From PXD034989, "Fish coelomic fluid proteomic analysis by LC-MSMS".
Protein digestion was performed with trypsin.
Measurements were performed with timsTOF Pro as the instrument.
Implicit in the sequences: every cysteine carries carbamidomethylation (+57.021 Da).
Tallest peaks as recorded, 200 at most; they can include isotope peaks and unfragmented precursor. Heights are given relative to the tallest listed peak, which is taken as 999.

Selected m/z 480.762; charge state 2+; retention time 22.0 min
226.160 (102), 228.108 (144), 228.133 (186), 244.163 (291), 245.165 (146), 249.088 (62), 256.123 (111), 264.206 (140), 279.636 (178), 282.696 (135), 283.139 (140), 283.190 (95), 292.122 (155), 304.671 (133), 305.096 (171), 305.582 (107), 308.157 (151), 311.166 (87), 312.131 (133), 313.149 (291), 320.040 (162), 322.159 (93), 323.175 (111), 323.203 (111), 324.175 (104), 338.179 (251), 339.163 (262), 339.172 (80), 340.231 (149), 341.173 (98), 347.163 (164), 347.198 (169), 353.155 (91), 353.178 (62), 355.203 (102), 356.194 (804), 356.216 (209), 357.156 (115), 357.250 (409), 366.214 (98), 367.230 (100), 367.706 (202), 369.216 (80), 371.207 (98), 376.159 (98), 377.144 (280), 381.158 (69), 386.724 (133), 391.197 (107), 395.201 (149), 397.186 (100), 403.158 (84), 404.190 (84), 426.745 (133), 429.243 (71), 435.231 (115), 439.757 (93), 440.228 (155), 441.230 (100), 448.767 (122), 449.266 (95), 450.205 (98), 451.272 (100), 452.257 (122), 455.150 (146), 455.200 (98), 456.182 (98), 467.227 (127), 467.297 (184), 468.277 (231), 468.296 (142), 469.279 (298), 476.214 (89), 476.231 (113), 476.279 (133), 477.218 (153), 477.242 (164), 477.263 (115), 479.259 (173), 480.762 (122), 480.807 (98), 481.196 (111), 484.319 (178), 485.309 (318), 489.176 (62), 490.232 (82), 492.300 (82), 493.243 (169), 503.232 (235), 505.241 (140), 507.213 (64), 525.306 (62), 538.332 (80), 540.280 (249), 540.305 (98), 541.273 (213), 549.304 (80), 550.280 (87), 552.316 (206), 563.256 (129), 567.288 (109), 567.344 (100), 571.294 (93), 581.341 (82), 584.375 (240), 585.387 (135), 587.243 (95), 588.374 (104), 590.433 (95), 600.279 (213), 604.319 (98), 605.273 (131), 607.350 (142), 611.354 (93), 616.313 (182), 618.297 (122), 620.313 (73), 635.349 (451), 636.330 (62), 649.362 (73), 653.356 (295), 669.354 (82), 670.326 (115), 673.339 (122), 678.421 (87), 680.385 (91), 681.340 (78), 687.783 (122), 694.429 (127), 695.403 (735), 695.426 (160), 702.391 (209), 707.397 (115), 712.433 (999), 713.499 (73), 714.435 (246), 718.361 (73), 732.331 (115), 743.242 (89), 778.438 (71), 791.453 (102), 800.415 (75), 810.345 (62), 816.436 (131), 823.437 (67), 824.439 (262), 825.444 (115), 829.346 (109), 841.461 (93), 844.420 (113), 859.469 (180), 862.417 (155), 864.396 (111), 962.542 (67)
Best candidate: TM[Oxidation]QVQLPK (prob. 0.99)
Formula: C41H73N11O13S | Calculated mass: 959.5110 Da | Matched intensity: 27% | Bond coverage: 6 of 7 | Order not fixed by the main ion series: P7-K8
Labelled peaks: 244.163 is y2; 357.250 is y3; 485.309 is y4; 584.375 is y5; 712.433 is y6; 859.469 is y7; 249.088 is b2; 377.144 is b3; 476.214 is b4; 467.297 is y4-18; 468.277 is y4-17; 567.344 is y5-17; 695.403 is y6-17; 313.149 is b3-64; 540.280 is b5-64; 587.243 is b5-17; 653.356 is b6-64; 480.762 is precursor^2; 356.194 is QVQ internal; 469.279 is QVQL internal